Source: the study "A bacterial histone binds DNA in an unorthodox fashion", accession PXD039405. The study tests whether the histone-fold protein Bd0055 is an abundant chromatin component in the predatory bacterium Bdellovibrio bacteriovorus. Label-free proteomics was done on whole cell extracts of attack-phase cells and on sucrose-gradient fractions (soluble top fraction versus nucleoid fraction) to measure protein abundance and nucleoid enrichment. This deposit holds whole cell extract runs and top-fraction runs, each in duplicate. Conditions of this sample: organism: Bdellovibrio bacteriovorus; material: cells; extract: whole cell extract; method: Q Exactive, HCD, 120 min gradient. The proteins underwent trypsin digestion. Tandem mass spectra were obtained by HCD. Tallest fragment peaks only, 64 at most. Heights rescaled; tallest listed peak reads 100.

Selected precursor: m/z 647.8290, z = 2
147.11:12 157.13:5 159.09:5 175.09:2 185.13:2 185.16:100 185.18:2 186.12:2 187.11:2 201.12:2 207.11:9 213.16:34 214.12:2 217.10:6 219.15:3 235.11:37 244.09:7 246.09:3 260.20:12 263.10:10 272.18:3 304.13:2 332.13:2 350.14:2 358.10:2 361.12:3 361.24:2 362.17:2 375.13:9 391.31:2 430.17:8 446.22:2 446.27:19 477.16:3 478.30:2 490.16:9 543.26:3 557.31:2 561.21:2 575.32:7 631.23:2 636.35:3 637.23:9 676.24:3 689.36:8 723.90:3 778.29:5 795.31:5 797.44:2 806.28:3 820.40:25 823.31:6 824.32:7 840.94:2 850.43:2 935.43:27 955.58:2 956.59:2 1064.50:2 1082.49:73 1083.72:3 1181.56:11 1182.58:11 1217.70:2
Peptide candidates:
  IVFDMNEWLK (0.99)
PTMs: none
Chemical formula: C61H91N13O16S
Monoisotopic mass: 1293.6427 Da
Intensity explained: 77%
Bonds covered: 9 of 9
Taxon: Bdellovibrio bacteriovorus
Order taken from the database: none
Peak annotations: 147.11: y1 | 159.09: imm(W) | 185.16: a2 | 213.16: b2 | 235.11: int FD-CO | 244.09: int NE | 246.09: int MN | 260.20: y2 | 263.10: int FD | 361.12: int DMN | 362.17: int VFD | 375.13: int MNE | 430.17: int NEW | 446.27: y3 | 490.16: int DMNE | 543.26: int NEWL | 557.31: y4-H2O | 561.21: int MNEW | 575.32: y4 | 689.36: y5 | 820.40: y6 | 935.43: y7 | 1064.50: y8-H2O | 1082.49: y8 | 1181.56: y9